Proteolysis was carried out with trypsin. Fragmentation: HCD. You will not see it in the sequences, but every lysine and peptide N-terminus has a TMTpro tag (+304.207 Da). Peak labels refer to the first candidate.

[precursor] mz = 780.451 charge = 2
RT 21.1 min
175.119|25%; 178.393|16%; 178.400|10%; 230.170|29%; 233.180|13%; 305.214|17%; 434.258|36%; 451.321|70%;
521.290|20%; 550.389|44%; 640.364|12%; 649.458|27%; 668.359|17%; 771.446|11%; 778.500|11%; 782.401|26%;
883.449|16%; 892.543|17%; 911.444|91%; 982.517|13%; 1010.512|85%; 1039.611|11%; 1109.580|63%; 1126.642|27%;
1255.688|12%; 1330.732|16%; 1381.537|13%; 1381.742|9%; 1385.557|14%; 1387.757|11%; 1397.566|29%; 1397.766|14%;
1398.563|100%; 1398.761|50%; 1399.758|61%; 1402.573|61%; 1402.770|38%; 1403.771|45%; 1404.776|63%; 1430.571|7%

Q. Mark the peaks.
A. b5 at 911.444 | b6 at 1010.512 | y1 at 451.321 | b7 at 1109.580 | y2 at 550.389 | b1 at 434.258 | y7 at 1126.642 | y3 at 649.458 | b4 at 782.401 | b2 at 521.290 | b3 at 668.359 | intact tag at 305.214 | y5 at 892.543 | a5 at 883.449 | a6 at 982.517 | a3 at 640.364 | y4 at 778.500 | precursor-H2O^2 at 771.446 | y6 at 1039.611

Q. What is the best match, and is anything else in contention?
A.
1) ESFNEVVK (confidence 0.99)

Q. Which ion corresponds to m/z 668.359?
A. The annotation at m/z 668.359 is b3, which stands for the first 3 residues (ESF), charge 1+.